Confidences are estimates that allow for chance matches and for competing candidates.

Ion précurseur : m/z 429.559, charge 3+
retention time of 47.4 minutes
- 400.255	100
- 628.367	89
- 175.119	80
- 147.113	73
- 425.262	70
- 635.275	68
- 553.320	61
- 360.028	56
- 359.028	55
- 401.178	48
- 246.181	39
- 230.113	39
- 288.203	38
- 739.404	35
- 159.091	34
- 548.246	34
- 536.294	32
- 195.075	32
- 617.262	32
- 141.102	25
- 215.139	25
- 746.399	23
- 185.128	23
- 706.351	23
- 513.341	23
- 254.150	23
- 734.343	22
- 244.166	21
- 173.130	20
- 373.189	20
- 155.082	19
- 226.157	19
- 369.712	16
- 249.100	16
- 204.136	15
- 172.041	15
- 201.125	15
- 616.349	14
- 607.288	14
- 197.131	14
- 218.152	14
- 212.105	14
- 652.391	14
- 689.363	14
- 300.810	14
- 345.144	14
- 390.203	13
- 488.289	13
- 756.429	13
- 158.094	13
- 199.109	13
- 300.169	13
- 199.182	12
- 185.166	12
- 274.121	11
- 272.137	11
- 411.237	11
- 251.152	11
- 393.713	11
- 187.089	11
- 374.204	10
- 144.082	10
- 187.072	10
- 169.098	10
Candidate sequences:
  RDEFSVQHIR	99%
Modifications: none
Matched intensity: 32%
Bond coverage: 8 of 9
Protein: Tetratricopeptide repeat protein 19, mitochondrial (Ttc19, D4A6D7)
Order not shown by the fragments: R1-D2
Peak annotations: 175.12 [y1]; 288.20 [y2]; 425.26 [y3]; 553.32 [y4]; 652.39 [y5]; 272.14 [b2]; 401.18 [b3]; 548.25 [b4]; 635.28 [b5]; 734.34 [b6]; 158.09 [y1-NH3]; 536.29 [y4-NH3]; 617.26 [b5-H2O]; 706.35 [a6]
Apparently also in the isolation window: TQDLPGVK (2+, m/z 429.24): 147.11 [y1]; 230.11 [b2]; 246.18 [y2]; 400.26 [y4]; 513.34 [y5]; 628.37 [y6]; 756.43 [y7]

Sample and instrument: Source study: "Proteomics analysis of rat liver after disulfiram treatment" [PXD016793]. Derived from Rattus norvegicus. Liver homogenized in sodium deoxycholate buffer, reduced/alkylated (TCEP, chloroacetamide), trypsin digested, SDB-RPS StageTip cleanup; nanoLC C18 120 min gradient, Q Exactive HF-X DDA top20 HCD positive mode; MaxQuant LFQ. Recorded for this sample: strain: Sprague-Dawley; material: liver; treatment: disulfiram; dose: 100 mg/kg body weight; medium: standard diet; time: 12 weeks. Digest: trypsin. Fragmentation type: HCD.